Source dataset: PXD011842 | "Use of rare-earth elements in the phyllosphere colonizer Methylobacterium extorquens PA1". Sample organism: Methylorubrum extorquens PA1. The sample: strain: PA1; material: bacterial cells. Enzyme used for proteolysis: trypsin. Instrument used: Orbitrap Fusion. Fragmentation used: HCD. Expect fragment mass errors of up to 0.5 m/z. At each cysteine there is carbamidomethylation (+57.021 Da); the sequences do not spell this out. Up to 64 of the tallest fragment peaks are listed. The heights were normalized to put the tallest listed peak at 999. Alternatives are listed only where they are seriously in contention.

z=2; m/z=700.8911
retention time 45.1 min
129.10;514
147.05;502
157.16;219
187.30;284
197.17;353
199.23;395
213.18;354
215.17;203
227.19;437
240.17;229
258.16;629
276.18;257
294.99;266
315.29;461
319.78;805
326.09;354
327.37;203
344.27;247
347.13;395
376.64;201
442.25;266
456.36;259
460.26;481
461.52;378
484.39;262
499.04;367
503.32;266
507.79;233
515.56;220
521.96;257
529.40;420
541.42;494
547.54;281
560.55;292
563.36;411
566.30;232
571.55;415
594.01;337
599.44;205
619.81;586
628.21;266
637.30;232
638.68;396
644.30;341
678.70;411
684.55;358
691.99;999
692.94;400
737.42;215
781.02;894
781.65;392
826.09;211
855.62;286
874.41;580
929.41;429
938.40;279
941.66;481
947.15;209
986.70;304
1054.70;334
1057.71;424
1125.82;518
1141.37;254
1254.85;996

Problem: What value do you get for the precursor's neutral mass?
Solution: Neutral mass = 2 × (m/z − 1.00728) = 1399.768 Da.

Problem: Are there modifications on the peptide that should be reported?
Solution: No.

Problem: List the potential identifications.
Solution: ITEAQLREIAEK
Reliability: confident

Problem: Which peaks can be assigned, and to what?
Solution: 129.10 (y1-18) | 147.05 (y1) | 187.30 (a2) | 197.17 (b2-18) | 215.17 (b2) | 276.18 (y2) | 344.27 (b3) | 347.13 (y3) | 442.25 (y4-18) | 460.26 (y4) | 515.56 (a5) | 529.40 (y9(2+)) | 594.01 (y10(2+)) | 628.21 (b11(2+)) | 691.99 (prec-18(2+)) | 941.66 (b8) | 986.70 (y8) | 1054.70 (b9) | 1057.71 (y9) | 1125.82 (b10) | 1254.85 (b11)

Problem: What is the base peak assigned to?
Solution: The ion prec-18(2+) accounts for m/z 691.99: the whole peptide after loss of water.

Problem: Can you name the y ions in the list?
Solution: y1, y2, y3, y4, y8, y9 and y10.

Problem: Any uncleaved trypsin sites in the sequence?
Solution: 1 missed, following R7.